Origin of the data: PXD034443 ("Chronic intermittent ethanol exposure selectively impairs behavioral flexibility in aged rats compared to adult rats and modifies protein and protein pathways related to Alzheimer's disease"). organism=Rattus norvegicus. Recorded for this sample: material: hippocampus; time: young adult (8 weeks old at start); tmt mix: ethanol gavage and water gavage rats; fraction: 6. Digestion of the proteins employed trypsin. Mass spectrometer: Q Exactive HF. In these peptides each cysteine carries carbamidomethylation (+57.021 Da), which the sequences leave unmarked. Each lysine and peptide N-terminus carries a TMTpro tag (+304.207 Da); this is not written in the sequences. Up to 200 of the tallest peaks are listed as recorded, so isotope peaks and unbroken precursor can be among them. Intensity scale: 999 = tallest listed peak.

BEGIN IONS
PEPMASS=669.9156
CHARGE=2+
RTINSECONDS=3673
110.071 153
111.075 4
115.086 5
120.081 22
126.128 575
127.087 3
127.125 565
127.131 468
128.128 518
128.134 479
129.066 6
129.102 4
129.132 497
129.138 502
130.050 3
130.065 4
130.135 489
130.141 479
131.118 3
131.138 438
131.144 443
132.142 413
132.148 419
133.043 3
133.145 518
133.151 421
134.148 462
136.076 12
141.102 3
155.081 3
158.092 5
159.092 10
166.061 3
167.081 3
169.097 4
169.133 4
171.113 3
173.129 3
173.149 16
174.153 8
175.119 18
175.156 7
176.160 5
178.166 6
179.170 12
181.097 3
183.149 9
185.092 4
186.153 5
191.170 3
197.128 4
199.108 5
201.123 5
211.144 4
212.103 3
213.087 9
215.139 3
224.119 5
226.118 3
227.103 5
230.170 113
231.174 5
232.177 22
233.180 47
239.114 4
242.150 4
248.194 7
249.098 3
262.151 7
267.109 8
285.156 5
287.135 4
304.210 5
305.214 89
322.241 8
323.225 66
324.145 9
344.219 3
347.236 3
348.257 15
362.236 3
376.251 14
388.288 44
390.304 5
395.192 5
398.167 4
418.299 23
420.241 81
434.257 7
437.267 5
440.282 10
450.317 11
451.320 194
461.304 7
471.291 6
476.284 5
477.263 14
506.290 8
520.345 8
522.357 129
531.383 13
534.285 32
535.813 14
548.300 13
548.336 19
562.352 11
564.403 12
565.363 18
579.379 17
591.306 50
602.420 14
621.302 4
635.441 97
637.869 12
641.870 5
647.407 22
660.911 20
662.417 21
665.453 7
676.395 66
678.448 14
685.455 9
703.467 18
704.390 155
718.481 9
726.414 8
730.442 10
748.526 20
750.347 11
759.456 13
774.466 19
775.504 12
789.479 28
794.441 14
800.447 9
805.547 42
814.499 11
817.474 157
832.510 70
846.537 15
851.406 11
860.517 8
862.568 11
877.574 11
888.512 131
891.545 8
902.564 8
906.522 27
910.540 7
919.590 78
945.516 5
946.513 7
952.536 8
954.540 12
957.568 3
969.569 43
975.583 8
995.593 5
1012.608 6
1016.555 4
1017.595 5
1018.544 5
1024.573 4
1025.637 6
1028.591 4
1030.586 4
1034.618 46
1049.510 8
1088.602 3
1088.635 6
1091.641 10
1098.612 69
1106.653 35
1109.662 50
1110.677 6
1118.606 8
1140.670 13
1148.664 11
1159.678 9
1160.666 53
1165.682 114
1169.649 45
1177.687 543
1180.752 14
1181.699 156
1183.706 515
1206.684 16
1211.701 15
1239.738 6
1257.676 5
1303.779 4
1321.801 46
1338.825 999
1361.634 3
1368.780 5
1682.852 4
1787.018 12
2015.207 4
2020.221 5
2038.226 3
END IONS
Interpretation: DNGLLAK
Estimated confidence: 99%
Modified residues: only the fixed ones | Precursor error: +0.2 ppm | Matched intensity: 75% | Cleavages seen: 6 of 6 | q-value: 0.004 | Protein's organism: Rattus norvegicus
Assigned peaks: reporter ion (126.13); reporter ion (127.13); reporter ion (127.13); reporter ion (128.13); reporter ion (128.13); reporter ion (129.13); reporter ion (129.14); reporter ion (130.14); reporter ion (130.14); reporter ion (131.14); reporter ion (131.14); reporter ion (132.14); reporter ion (132.15); reporter ion (133.15); reporter ion (133.15); reporter ion (134.15); internal NGL (285.16); whole tag (305.21); b1 (420.24); y1 (451.32); a2 (506.29); y2 (522.36); b2 (534.29); b3 (591.31); y3 (635.44); precursor-H2O^2 (660.91); a4 (676.40); b4 (704.39); y4 (748.53); a5 (789.48); b5-NH3 (800.45); y5 (805.55); b5 (817.47); a6 (860.52); b6 (888.51); y6-NH3 (902.56); y6 (919.59); precursor (1338.83)